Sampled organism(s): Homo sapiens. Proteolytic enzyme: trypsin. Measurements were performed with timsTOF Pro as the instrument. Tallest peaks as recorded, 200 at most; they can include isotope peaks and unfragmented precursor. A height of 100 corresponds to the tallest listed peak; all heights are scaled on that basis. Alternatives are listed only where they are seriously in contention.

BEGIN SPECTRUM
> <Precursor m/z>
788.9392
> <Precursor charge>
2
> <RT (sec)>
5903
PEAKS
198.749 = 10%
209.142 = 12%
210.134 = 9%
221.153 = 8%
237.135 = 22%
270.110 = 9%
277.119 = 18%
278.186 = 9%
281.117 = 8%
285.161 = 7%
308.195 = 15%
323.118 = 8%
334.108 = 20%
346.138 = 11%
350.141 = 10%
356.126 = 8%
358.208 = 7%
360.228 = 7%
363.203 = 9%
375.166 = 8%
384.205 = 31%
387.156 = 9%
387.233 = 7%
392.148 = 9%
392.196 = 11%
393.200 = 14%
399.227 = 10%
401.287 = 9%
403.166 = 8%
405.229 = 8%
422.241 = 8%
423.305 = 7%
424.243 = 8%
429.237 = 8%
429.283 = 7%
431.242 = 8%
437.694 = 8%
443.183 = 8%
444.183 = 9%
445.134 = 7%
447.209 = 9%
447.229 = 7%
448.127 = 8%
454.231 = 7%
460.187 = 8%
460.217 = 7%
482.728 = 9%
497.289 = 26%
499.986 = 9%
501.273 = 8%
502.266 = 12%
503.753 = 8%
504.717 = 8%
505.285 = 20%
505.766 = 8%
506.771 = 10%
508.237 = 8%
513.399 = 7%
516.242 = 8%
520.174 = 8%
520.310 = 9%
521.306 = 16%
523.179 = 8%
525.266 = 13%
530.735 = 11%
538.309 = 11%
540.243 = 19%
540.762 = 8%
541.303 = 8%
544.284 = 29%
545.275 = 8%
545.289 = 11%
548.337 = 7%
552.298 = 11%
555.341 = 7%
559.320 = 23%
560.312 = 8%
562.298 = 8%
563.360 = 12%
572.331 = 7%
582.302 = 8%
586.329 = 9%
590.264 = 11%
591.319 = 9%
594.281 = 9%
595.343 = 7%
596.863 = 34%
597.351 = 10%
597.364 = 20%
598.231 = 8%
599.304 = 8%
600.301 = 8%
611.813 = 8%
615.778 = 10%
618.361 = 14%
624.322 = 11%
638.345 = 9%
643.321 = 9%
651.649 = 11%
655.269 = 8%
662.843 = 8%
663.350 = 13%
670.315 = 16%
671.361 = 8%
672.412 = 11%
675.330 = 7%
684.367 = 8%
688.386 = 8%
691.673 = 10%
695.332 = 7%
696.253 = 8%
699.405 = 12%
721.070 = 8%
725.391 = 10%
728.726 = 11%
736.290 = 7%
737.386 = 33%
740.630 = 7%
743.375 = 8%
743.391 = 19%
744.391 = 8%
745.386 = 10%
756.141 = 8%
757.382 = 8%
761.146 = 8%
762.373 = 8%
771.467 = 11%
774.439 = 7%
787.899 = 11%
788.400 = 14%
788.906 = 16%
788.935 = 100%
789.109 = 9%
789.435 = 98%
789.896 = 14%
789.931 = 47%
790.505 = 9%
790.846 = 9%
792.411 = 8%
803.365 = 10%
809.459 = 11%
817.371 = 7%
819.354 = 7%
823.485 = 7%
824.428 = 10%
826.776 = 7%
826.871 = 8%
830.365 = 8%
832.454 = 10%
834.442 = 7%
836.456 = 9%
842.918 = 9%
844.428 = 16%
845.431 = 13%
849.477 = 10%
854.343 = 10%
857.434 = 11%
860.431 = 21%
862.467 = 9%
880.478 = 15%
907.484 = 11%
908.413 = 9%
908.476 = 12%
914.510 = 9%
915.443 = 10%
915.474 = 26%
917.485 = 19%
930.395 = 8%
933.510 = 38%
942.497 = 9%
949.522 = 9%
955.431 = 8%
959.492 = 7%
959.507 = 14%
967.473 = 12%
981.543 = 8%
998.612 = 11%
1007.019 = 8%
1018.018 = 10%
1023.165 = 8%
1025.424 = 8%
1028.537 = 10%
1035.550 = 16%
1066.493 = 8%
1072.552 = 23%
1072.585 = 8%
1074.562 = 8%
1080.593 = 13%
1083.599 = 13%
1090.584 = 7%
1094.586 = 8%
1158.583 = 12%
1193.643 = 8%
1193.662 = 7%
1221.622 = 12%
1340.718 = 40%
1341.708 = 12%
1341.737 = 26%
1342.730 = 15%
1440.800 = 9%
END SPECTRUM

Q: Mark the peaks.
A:
392.196 y3
505.285 y4
618.361 y5
832.454 y7
933.510 y8
1080.593 y9
1193.662 y10
1340.718 y11
237.135 b2
384.205 b3
497.289 b4
860.431 b7
959.507 b8
1072.585 b9
375.166 y3-NH3
671.361 b11-H2O^2
209.142 a2
788.935 precursor^2
360.228 internal-VFL
429.237 internal-TDVL
789.435 precursor^2 isotope
789.931 precursor^2 2nd isotope

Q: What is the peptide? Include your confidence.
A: HVFLFTDVLLC[Propionamide]AK (99%)

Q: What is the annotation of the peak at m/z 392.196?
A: The signal at m/z 392.196 is annotated y3: the last 3 residues (CAK), charge 1+.

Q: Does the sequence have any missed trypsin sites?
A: No.

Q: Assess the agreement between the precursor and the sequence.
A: The theoretical m/z is 788.9314, which gives an error of +9.8 ppm.